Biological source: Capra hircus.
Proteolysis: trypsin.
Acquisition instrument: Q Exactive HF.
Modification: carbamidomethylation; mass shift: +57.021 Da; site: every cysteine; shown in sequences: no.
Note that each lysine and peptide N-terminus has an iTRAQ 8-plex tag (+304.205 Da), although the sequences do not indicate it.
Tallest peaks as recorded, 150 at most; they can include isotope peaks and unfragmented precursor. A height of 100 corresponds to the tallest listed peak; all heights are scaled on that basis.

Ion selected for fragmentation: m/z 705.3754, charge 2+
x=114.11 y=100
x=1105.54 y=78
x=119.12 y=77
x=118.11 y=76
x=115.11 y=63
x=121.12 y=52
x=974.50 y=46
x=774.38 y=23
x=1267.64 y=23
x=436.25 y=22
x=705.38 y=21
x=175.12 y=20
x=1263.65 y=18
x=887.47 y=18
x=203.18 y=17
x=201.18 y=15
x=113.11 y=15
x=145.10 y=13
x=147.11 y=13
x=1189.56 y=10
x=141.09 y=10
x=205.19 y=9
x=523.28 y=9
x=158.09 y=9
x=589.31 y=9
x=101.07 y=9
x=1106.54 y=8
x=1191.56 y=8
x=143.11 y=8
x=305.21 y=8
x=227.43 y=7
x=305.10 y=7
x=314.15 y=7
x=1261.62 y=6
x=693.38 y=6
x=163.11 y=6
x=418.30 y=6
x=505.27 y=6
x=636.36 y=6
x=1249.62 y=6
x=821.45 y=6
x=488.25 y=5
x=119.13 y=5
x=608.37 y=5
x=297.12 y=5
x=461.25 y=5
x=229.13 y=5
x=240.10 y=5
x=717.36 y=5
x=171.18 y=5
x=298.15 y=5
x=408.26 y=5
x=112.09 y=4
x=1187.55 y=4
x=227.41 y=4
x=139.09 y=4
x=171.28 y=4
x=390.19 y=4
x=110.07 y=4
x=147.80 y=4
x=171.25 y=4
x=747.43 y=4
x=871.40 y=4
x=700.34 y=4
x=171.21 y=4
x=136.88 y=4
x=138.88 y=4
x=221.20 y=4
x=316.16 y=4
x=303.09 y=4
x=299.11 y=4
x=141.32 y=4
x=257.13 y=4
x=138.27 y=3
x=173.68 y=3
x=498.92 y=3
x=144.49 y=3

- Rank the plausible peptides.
  MSLGQQQSAR, almost certain, 99%

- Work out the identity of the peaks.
  101.07 imm Q; 112.09 imm R-NH3; 113.11 reporter ion; 114.11 reporter ion; 115.11 reporter ion; 118.11 reporter ion; 119.12 reporter ion; 121.12 reporter ion; 158.09 y1-NH3; 175.12 y1; 229.13 y2-NH3; 305.21 cleaved tag; 314.15 int. GQQ; 316.16 y3-NH3; 408.26 a1; 436.25 b1; 461.25 y4; 505.27 b2-H2O; 523.28 b2; 589.31 y5; 608.37 a3; 636.36 b3; 693.38 b4; 700.34 y6-NH3; 705.38 precursor 2+; 717.36 y6; 774.38 y7; 821.45 b5; 887.47 y8; 974.50 y9

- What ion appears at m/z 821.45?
  The peak at m/z 821.45 comes from b5, that is, the first 5 residues (MSLGQ), charge 1+.